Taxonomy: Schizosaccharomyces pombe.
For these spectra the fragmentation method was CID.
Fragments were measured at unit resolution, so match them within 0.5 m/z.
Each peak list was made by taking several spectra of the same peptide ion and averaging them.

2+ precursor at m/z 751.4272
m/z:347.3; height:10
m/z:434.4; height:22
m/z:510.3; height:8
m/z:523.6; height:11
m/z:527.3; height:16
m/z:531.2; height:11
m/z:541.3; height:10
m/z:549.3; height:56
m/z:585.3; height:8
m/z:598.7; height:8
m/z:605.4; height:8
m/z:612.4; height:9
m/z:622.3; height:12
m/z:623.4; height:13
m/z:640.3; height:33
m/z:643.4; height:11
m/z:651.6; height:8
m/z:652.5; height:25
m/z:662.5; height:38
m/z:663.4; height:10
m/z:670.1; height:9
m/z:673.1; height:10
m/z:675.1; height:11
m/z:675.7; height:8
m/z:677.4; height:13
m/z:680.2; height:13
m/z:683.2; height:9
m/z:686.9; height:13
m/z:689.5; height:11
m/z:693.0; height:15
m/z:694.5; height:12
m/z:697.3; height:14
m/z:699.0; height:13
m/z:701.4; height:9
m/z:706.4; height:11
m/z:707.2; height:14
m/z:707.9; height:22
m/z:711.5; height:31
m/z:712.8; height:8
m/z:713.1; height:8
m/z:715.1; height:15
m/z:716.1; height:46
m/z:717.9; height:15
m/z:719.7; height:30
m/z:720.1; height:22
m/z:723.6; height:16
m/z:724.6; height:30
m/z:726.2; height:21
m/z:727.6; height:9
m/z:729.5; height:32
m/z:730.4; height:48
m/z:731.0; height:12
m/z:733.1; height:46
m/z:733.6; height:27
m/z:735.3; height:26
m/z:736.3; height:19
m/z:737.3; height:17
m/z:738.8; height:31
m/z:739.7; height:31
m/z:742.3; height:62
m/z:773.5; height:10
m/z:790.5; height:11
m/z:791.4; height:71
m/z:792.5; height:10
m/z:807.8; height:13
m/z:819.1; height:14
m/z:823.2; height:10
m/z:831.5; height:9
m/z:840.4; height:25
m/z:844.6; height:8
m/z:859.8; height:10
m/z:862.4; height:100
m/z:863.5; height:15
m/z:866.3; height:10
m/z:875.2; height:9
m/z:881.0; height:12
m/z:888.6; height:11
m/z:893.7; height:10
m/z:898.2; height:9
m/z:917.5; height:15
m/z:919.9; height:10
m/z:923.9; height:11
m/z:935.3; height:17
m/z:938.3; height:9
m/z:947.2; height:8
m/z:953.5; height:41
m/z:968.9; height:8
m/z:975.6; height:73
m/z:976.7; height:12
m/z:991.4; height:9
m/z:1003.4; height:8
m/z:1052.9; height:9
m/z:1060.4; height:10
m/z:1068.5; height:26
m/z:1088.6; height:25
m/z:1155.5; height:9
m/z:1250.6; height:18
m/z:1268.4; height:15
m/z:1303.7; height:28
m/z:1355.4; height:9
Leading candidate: VVSQLLAELDSISK
Chance of being right: 99%
Mods: none
Elemental formula: C66H116N16O23
Theoretical neutral mass: 1500.8399 Da
Explained intensity: 43%
Bonds covered: 9 of 13
Protein: Peroxisomal ATPase pex6 (pex6, O13764)
Organism: Schizosaccharomyces pombe
Explained peaks: 347.3 y3, 434.4 y4, 549.3 y5, 662.5 y6, 791.4 y7, 862.4 y8, 975.6 y9, 1088.6 y10, 1303.7 y12, 652.5 y12++, 527.3 b5, 640.3 b6, 711.5 b7, 840.4 b8, 953.5 b9, 1068.5 b10, 1155.5 b11, 844.6 y8-H2O, 510.3 b5-NH3, 622.3 b6-H2O, 623.4 b6-NH3, 1250.6 b12-H2O, 612.4 a6, 742.3 p-H2O++, 663.4 y6 isotope, 792.5 y7 isotope, 863.5 y8 isotope, 976.7 y9 isotope